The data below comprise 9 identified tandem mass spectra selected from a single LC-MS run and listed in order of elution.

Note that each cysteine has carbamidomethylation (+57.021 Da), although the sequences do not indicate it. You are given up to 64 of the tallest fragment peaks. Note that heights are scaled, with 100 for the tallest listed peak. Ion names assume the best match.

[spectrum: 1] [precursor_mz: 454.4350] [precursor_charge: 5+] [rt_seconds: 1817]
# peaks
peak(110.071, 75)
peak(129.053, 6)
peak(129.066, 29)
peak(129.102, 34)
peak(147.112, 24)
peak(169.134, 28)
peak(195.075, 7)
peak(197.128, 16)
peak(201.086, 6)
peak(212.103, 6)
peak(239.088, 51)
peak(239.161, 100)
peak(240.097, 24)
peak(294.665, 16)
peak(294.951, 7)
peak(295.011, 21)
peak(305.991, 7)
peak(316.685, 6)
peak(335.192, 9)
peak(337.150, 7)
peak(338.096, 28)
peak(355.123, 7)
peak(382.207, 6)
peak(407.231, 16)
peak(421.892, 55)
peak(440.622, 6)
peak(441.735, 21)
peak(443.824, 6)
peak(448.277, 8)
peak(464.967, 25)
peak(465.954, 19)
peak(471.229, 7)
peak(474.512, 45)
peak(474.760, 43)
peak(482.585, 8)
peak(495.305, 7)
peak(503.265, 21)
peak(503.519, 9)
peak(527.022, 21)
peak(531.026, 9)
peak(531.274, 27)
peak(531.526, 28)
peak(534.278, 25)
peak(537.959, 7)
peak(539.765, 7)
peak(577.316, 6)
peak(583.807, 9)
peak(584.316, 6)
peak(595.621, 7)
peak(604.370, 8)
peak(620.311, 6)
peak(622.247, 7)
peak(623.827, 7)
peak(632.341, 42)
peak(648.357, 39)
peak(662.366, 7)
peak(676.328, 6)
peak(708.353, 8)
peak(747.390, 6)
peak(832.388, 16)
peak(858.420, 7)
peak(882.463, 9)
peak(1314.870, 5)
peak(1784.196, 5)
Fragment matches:
110.071 imm H
421.892 y(12)^3+
632.341 y(12)^2+
648.357 y(6)
129.102 y(1)-H2O
534.278 y(10)^2+
147.112 y(1)
240.097 b(2)-H2O
441.735 y(8)^2+
882.463 y(8)
335.192 y(3)
583.807 y(11)^2+
448.277 y(4)
355.123 b(3)-H2O
495.305 int. QRPL
623.827 y(12)-NH3^2+
577.316 y(5)
382.207 int. PVAN
Sequence: EQDQRPLHPVANPHAEISTK picked at isotope +1
Probability: 90%

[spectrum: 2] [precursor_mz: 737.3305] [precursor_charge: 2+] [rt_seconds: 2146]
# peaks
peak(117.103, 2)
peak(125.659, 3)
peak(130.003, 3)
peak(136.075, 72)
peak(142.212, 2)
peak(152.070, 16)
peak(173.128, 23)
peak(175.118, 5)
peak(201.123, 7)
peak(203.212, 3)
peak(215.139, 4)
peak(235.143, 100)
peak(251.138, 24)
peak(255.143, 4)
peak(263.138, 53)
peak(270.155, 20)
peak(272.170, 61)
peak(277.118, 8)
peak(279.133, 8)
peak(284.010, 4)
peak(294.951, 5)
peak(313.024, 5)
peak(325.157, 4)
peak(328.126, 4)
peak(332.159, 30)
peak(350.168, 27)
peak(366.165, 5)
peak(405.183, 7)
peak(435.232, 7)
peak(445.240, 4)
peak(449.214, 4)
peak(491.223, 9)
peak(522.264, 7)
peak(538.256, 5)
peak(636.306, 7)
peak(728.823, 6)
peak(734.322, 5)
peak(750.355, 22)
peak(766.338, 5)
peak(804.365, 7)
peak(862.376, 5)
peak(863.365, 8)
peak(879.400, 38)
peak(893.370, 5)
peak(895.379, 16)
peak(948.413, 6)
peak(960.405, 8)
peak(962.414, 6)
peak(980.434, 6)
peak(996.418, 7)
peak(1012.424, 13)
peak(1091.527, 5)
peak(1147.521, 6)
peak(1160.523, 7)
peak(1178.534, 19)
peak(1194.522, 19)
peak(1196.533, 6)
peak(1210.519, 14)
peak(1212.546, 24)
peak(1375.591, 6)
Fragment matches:
235.143 a(2)
136.075 imm Y
272.170 y(2)
263.138 b(2)
879.400 y(7)
332.159 b(3)-H2O
350.168 b(3)
173.128 int. SL-CO
750.355 y(6)
522.264 y(4)
435.232 y(3)
201.123 int. SL
636.306 y(5)
175.118 y(1)
255.143 y(2)-NH3
445.240 b(4)-H2O
Sequence: VYSLMENNSYPR picked at isotope +1
Probability: 90%

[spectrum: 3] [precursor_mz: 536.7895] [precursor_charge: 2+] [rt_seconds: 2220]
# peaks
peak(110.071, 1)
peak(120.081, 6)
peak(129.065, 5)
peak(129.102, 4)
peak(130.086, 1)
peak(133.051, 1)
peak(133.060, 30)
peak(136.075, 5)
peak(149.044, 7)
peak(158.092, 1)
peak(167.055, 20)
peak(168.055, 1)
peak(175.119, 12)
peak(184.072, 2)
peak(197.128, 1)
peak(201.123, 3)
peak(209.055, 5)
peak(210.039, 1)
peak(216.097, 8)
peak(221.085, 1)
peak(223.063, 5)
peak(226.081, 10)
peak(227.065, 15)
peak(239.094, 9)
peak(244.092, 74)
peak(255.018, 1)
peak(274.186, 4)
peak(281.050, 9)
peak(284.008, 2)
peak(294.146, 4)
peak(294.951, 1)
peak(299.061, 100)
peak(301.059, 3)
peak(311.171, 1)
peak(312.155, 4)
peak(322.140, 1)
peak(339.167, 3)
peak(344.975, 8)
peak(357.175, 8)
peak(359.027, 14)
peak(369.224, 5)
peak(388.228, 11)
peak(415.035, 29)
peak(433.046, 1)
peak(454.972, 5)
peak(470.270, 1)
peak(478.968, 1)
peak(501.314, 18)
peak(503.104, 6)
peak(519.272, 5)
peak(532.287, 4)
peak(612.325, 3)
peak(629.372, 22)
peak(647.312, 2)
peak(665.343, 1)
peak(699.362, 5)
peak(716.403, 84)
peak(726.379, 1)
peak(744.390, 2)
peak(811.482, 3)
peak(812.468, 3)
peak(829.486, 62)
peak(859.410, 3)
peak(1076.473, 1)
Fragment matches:
716.403 y(6)
244.092 b(2)
829.486 y(7)
629.372 y(5)
501.314 y(4)
227.065 b(2)-NH3
175.119 y(1)
388.228 y(3)
226.081 b(2)-H2O
357.175 b(3)
216.097 a(2)
274.186 y(2)
812.468 y(7)-NH3
201.123 int. LS
811.482 y(7)-H2O
339.167 b(3)-H2O
470.270 y(8)-H2O^2+
158.092 y(1)-NH3
Sequence: DQLSQLNVR
Probability: 99%

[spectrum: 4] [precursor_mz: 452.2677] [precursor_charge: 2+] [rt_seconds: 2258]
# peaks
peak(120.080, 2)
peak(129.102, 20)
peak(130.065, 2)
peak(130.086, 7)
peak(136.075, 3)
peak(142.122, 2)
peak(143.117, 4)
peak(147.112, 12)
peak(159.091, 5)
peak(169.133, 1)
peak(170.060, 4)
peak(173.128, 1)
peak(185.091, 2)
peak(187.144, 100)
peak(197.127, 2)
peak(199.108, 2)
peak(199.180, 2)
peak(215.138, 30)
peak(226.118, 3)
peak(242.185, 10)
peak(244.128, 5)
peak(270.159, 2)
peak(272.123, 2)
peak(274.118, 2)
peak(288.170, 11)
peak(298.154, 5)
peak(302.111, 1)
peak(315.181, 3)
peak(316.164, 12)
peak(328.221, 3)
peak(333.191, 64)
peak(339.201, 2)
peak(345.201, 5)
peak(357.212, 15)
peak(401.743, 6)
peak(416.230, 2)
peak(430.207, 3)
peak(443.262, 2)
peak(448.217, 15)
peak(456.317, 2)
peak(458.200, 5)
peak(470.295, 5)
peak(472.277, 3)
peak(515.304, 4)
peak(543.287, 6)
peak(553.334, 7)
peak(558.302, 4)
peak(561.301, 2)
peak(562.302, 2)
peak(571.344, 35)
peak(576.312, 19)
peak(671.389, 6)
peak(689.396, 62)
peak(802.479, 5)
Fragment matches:
187.144 a(2)
333.191 y(2)
689.396 y(5)
571.344 b(5)
215.138 b(2)
129.102 y(1)-H2O
576.312 y(4)
448.217 y(3)
357.212 int. LKD
147.112 y(1)
316.164 y(2)-NH3
242.185 int. LK
130.086 y(1)-NH3
553.334 b(5)-H2O
401.743 y(6)^2+
543.287 int. LKDW
671.389 y(5)-H2O
470.295 int. LLKD
802.479 y(6)
345.201 y(5)^2+
244.128 int. KD
159.091 imm W
558.302 y(4)-H2O
430.207 y(3)-H2O
315.181 y(2)-H2O
328.221 b(3)
443.262 precursor-H2O^2+
456.317 b(4)
274.118 int. DW-CO
197.127 b(2)-H2O
302.111 int. DW
Sequence: TLLKDWK
Probability: 99%

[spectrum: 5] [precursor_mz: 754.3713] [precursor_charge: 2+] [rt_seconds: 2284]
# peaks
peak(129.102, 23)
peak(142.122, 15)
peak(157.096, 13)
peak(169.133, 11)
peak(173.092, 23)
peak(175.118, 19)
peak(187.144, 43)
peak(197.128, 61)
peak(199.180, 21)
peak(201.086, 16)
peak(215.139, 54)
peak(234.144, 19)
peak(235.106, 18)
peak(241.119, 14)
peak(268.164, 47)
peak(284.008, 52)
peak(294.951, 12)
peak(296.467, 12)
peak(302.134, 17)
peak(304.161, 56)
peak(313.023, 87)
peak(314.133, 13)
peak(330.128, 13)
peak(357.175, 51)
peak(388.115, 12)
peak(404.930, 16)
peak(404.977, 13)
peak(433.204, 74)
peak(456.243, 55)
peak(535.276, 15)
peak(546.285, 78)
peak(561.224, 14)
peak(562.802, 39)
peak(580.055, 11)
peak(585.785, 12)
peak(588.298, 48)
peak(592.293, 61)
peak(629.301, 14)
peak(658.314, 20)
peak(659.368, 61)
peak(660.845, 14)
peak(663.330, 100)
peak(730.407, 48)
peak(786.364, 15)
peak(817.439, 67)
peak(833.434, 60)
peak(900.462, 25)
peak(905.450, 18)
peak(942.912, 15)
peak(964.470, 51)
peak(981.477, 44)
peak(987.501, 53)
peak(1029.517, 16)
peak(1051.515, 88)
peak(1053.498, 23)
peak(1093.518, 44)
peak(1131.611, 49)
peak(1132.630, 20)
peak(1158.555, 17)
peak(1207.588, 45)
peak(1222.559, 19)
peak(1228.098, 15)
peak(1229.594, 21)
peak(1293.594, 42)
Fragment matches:
546.285 y(4)
433.204 y(3)
817.439 y(7)
659.368 y(5)
197.128 b(2)-H2O
304.161 y(2)
215.139 b(2)
964.470 y(8)
730.407 y(6)
268.164 b(3)-H2O
1093.518 y(9)
187.144 a(2)
1293.594 y(11)
1229.594 y(11)-CH4SO
175.118 y(1)
1222.559 y(10)
1158.555 y(10)-CH4SO
302.134 int. TAE
1029.517 y(9)-CH4SO
330.128 int. AEE
Sequence: ITAEEM[+15.9949]SALIEER
Probability: 90%

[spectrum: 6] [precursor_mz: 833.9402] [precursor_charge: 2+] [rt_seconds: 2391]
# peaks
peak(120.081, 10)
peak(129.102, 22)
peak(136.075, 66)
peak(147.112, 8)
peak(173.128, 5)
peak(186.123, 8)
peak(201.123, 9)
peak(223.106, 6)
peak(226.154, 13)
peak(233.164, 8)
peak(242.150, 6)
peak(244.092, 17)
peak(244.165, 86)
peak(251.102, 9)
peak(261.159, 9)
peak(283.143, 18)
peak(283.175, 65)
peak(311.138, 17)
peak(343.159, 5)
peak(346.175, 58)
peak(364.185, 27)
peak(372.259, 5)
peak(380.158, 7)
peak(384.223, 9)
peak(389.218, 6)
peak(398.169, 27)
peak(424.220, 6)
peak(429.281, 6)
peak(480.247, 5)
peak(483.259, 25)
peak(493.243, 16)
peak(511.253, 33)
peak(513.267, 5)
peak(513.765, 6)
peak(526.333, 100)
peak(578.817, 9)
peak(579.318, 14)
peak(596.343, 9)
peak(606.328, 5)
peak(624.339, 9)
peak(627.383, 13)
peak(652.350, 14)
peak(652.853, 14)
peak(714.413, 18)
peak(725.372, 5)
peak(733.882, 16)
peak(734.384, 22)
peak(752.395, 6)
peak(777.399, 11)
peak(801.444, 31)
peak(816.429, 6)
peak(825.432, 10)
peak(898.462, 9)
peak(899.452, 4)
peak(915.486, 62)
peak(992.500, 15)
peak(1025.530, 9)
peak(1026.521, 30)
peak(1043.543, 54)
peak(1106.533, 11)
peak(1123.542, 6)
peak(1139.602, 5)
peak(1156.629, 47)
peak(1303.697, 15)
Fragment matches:
526.333 y(5)
244.165 y(2)
136.075 imm Y
283.175 int. PGK
915.486 y(9)
346.175 b(3)-H2O
1043.543 y(10)
1156.629 y(11)
511.253 b(4)
801.444 y(8)
1026.521 y(10)-NH3
364.185 b(3)
398.169 int. SYF
483.259 a(4)
129.102 y(1)-H2O
734.384 b(6)-H2O
283.143 int. YF-CO
714.413 y(7)
311.138 int. YF
733.882 y(13)^2+
493.243 b(4)-H2O
1303.697 y(12)
652.853 y(12)^2+ M+1
652.350 y(12)^2+
627.383 y(6)
226.154 y(2)-H2O
777.399 y(14)^2+
825.432 precursor-NH3^2+
120.081 imm F
251.102 int. SY
201.123 b(2)
596.343 a(5)
261.159 int. FL
898.462 y(9)-NH3
578.817 y(11)^2+
1025.530 y(10)-H2O
624.339 b(5)
384.223 int. TPGK
233.164 int. FL-CO
186.123 int. GK
147.112 y(1)
380.158 int. SYF-H2O
389.218 int. FLQ
1123.542 b(10)-H2O
424.220 int. YFL
242.150 int. LQ
513.765 y(10)-NH3^2+
429.281 y(4)
223.106 int. SY-CO
752.395 b(6)
725.372 y(13)-NH3^2+
1139.602 y(11)-NH3
372.259 y(3)
173.128 a(2)
343.159 int. STPG
606.328 b(5)-H2O
513.267 y(10)-H2O^2+
Sequence: LSYFLQNSSTPGKPK
Probability: 99%

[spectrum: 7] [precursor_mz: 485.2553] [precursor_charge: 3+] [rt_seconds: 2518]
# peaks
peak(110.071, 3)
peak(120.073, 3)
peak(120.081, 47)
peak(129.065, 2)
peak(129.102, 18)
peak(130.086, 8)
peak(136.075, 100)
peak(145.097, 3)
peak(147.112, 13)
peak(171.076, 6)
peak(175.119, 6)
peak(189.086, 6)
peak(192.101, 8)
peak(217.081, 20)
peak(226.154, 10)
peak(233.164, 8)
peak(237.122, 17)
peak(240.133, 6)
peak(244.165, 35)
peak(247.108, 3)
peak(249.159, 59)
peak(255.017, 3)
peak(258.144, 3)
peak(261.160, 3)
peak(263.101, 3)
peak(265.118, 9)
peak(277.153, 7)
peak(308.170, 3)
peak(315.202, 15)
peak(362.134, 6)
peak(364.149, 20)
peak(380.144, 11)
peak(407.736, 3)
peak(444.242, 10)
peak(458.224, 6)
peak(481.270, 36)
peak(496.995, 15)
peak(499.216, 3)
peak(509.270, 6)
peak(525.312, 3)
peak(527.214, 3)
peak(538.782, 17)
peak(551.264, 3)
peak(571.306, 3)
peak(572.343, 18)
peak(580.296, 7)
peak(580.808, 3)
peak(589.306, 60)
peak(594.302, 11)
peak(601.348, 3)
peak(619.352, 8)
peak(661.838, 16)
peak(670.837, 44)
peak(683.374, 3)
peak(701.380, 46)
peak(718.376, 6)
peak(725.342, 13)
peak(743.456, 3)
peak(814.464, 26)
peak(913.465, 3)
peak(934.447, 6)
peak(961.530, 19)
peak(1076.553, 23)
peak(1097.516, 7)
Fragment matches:
136.075 imm Y
589.306 y(10)^2+
249.159 a(2)
120.081 imm F
701.380 y(6)
670.837 y(11)^2+
481.270 y(8)^2+
244.165 y(2)
814.464 y(7)
1076.553 y(9)
217.081 int. TD
364.149 int. TDF
961.530 y(8)
572.343 y(5)
129.102 y(1)-H2O
237.122 int. YT-CO
538.782 y(9)^2+
661.838 y(11)-H2O^2+
315.202 y(3)
147.112 y(1)
380.144 int. YTD
226.154 y(2)-H2O
444.242 y(4)
265.118 int. YT
130.086 y(1)-NH3
233.164 int. FI-CO
277.153 b(2)
580.296 y(10)-H2O^2+
189.086 int. TD-CO
362.134 int. YTD-H2O
240.133 int. EK-H2O
458.224 int. EKEA
247.108 int. YT-H2O
527.214 int. YTDF
683.374 y(6)-H2O
263.101 int. DF
407.736 y(7)^2+
258.144 int. EK
261.160 int. FI
Sequence: IYTDFIEKEAPK
Probability: 99%

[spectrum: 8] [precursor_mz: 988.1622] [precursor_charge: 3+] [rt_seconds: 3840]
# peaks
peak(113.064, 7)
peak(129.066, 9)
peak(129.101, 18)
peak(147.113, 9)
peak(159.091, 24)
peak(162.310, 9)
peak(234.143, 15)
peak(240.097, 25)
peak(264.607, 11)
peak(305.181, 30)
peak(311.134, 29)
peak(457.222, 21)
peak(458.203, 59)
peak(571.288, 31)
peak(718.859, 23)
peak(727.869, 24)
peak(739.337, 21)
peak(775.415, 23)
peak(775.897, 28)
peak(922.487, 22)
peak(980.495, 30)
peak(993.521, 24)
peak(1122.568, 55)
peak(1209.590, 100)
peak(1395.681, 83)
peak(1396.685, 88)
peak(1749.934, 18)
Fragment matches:
1209.590 y(11)
1396.685 y(12) M+1
1395.681 y(12)
458.203 b(4)-NH3
1122.568 y(10)
571.288 b(5)-NH3
305.181 y(3)
311.134 b(3)-NH3
775.897 b(14)-NH3^2+
240.097 b(2)-NH3
993.521 y(9)
727.869 b(13)^2+
159.091 imm W
775.415 y(7)
718.859 b(13)-H2O^2+
922.487 y(8)
457.222 b(4)-H2O
129.101 y(1)-H2O
234.143 y(2)
147.113 y(1)
Sequence: QQAFIKPSPEEAQLWSEAFDELLASK
Probability: 90%

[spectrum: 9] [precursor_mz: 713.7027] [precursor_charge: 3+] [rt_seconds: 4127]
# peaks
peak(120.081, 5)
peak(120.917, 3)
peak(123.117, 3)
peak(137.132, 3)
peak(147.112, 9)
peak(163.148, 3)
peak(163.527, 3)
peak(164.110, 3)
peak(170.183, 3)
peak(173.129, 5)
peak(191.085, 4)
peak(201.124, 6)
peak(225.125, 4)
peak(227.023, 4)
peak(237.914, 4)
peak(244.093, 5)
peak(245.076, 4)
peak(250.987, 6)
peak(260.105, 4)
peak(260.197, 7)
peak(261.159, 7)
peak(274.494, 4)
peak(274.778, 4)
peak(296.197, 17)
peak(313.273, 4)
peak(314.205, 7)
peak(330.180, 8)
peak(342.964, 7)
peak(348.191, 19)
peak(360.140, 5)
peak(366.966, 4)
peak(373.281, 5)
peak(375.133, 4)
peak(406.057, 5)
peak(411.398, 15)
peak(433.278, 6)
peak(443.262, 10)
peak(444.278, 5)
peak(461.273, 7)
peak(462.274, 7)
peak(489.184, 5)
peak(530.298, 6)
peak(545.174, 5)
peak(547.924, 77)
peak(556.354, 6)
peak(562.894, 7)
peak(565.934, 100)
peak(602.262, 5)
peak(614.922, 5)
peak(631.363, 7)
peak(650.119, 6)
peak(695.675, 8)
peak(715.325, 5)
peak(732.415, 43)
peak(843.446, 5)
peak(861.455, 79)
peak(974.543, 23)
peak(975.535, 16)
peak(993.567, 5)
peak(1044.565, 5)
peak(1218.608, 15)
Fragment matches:
861.455 y(7)
732.415 y(6)
974.543 y(8)
348.191 int. SIF
296.197 b(3)-H2O
1218.608 y(10)
443.262 b(4)-H2O
147.112 y(1)
330.180 int. SIF-H2O
314.205 b(3)
631.363 y(5)
260.197 y(2)
461.273 b(4)
201.124 b(2)
433.278 a(4)
556.354 b(5)-H2O
843.446 y(7)-H2O
373.281 y(3)
360.140 int. ETE
120.081 imm F
489.184 int. ETEE
173.129 a(2)
375.133 int. MQD
Sequence: ISIFLSMQDEIETEEIIK picked at isotope +1
Probability: 90%

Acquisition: The sample material stems from Homo sapiens. The enzyme used for digestion was trypsin. Frag. method: HCD.